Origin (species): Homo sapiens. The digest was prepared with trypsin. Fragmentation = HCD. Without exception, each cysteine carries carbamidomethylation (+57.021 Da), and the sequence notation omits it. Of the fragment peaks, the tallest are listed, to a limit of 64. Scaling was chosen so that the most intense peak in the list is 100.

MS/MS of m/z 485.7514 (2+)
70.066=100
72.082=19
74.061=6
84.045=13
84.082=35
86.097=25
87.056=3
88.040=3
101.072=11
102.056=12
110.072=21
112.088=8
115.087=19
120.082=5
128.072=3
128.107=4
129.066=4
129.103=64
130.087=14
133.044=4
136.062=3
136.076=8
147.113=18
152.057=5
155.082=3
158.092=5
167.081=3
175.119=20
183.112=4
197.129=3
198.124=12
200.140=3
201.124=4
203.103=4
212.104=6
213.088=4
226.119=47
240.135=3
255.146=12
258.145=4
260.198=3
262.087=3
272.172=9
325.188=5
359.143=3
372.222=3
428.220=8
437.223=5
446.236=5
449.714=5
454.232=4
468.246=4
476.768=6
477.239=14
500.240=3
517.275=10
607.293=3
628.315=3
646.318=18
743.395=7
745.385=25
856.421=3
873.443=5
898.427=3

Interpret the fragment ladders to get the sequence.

The precursor appears at m/z 485.7514 with charge 2+; its neutral mass is 969.488 Da.

Series: y; read from: C-terminus; start: water plus a proton (19.018):
y1 175.119: +156.101 = R
y2 272.172: +97.053 = P
y4 446.236: +174.064 = maybe S + S
y5 517.275: +71.039 = A
y6 646.318: +129.043 = E
y7 745.385: +99.067 = V
y8 873.443: +128.058 = Q
From the final y ion to the whole peptide (MH+): 97.05 = P

Reading from the N-terminal end, the b series starts at a proton (1.007):
b2 226.119: +225.112 = perhaps P + Q (order unknown)
b3 325.188: +99.069 = V
b4 454.232: +129.044 = E

These steps get as far as PQVEA(174.064 Da)PR, leaving the gaps open.

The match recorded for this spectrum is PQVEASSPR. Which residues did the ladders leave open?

174.064 Da is SS, whose residues add up to 174.064.
The whole peptide comes to 969.488 Da, against 969.488 measured.

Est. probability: 99%
Matched peaks: immonium P 70.066 | b2 226.119 | y7 745.385 | y1 175.119 | immonium V 72.082 | y6 646.318 | p-NH3^2 477.239 | immonium E-H2O 84.045 | a2 198.124 | immonium E 102.056 | y2-NH3 255.146 | immonium Q 101.072 | y5 517.275 | y2 272.172 | immonium R-NH3 112.088 | y4 446.236 | b3 325.188 | y1-NH3 158.092 | y8 873.443 | y8^2 437.223 | b4 454.232 | y8-NH3 856.421